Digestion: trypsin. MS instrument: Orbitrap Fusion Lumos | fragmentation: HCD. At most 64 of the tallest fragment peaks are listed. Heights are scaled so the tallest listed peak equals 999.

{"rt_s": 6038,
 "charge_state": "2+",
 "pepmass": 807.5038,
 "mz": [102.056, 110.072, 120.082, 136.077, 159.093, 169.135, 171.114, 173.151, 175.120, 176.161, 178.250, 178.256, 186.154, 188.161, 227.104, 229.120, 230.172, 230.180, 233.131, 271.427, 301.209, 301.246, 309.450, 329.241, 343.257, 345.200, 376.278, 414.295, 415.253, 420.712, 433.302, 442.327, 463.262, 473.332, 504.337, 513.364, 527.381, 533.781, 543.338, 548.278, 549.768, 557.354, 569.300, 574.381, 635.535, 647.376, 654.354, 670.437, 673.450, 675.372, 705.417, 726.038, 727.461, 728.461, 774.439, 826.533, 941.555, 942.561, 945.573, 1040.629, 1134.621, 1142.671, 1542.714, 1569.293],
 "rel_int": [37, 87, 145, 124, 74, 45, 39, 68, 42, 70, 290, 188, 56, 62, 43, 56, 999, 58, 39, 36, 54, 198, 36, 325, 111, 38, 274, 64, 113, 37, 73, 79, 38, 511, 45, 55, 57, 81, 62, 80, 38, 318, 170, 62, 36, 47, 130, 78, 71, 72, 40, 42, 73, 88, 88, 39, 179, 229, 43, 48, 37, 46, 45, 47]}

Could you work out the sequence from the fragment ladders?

Precursor m/z = 807.5038, charge = 2+, neutral mass = 1612.993 Da.

y series, C-terminal end first, starting from the mass of water plus a proton (19.018):
y1 376.278: +357.260 = K(+229.16)
y2 473.332: +97.054 = P
y3 574.381: +101.049 = T
y4 673.450: +99.069 = V
Step from the last y ion to MH+: 940.55 = residues left unassigned

b ladder, starting at 1.007 for a proton, read from the N-terminus:
b1 329.241: +328.234 = V with the terminal +229.16
b2 442.327: +113.086 = L/I
b3 557.354: +115.027 = D
b4 670.437: +113.083 = L/I
b5 727.461: +57.024 = G
b6 826.533: +99.072 = V
b7 941.555: +115.022 = D
b8 1040.629: +99.074 = V
What is left from the last b ion to MH+ less water: 555.36 = residues left unassigned

Spectrum assigned to (tmt)-VIDLGVDVTPK(tmt) (calc. 1612.981 Da). These steps cannot tell L from I.

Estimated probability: 0.99
Assigned peaks: 376.28 = y1 +K(tmt); 473.33 = y2 +P; 574.38 = y3 +T; 673.45 = y4 +V; 329.24 = b1 +(tmt)-V; 442.33 = b2 +I; 557.35 = b3 +D; 670.44 = b4 +L; 727.46 = b5 +G; 826.53 = b6 +V; 941.56 = b7 +D; 1040.63 = b8 +V; 301.25 = a1; 230.17 = whole tag